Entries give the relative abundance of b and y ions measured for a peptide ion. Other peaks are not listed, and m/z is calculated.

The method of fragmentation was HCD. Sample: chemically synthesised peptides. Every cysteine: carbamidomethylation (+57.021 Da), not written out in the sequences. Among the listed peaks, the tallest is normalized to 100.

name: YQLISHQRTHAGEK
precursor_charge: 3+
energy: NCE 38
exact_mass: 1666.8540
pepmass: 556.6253
mz: [147.113, 276.155, 292.129, 333.177, 404.214, 405.213, 463.744, 532.273, 541.273, 575.789, 632.331, 632.831, 642.321, 688.873, 752.903, 798.422, 870.447, 926.480, 1063.539, 1150.571, 1263.655, 1264.655]
relInt: [35, 8, 89, 42, 46, 22, 4, 40, 12, 80, 64, 36, 12, 100, 14, 16, 4, 28, 11, 32, 5, 4]
assignment: ["y1", "y2", "b2", "y3", "y4", "b3", "y8++", "y9++", "y5", "y10++", "y11++", "b10++", "y6", "y12++", "y13++", "y7", "b7", "y8", "y9", "y10", "y11", "b10"]

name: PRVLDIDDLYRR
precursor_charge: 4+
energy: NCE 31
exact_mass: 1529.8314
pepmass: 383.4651
mz: [127.584, 175.119, 177.118, 233.660, 247.645, 254.161, 291.174, 304.187, 331.220, 353.230, 361.701, 419.214, 466.314, 475.756, 478.600, 494.283, 533.270, 581.341, 589.812, 607.367, 639.346]
relInt: [2, 23, 5, 4, 3, 65, 27, 75, 1, 41, 60, 100, 13, 60, 14, 3, 60, 51, 6, 1, 1]
assignment: ["b2++", "y1", "b3++", "b4++", "y3++", "b2", "b5++", "y4++", "y2", "b3", "y5++", "y6++", "b4", "y7++", "y11+++", "y3", "y8++", "b5", "y9++", "y4", "y10++"]

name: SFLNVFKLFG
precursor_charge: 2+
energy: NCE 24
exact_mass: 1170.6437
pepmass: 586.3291
mz: [223.108, 235.108, 336.192, 348.192, 418.737, 462.235, 464.287, 469.279, 475.279, 548.813, 561.303, 611.355, 708.372, 710.424, 824.466, 836.466, 937.551, 949.551, 1096.619]
relInt: [58, 100, 17, 28, 8, 18, 21, 24, 9, 15, 26, 70, 8, 33, 61, 18, 42, 64, 49]
assignment: ["y2", "b2", "y3", "b3", "b7++", "b4", "y4", "y8++", "b8++", "b9++", "b5", "y5", "b6", "y6", "y7", "b7", "y8", "b8", "b9"]

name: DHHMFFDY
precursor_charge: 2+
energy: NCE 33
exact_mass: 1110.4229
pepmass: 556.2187
mz: [182.081, 253.093, 297.108, 334.634, 390.152, 408.168, 444.177, 465.682, 521.193, 668.261, 815.329, 930.356]
relInt: [87, 25, 50, 14, 100, 8, 8, 26, 78, 74, 24, 21]
assignment: ["y1", "b2", "y2", "b5++", "b3", "b6++", "y3", "b7++", "b4", "b5", "b6", "b7"]

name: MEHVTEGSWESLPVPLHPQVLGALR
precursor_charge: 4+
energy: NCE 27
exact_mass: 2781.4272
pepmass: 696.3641
mz: [398.149, 466.286, 495.796, 497.218, 503.980, 529.224, 593.745, 598.265, 600.864, 637.261, 650.398, 698.925, 727.308, 755.467, 756.473, 784.329, 798.983, 853.525, 863.504, 871.361, 990.584, 1057.441, 1186.483, 1200.721, 1273.515, 1386.599]
relInt: [1, 8, 3, 3, 1, 3, 3, 2, 52, 5, 3, 100, 2, 4, 2, 2, 12, 12, 3, 7, 3, 4, 2, 4, 4, 1]
assignment: ["b3", "y13+++", "y9++", "b4", "y14+++", "b9++", "b10++", "b5", "y11++", "b11++", "y12++", "y13++", "b6", "y14++", "y7", "b7", "y15++", "y8", "y16++", "b8", "y9", "b9", "b10", "y11", "b11", "b12"]

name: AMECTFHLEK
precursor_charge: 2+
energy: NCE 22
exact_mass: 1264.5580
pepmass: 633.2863
mz: [147.113, 203.085, 276.155, 332.127, 389.239, 467.726, 526.298, 532.247, 673.367, 774.414, 877.333, 934.445, 990.417, 1063.488, 1119.460]
relInt: [29, 48, 26, 8, 15, 9, 23, 95, 9, 33, 12, 55, 22, 100, 30]
assignment: ["y1", "b2", "y2", "b3", "y3", "y7++", "y4", "y8++", "y5", "y6", "b7", "y7", "b8", "y8", "b9"]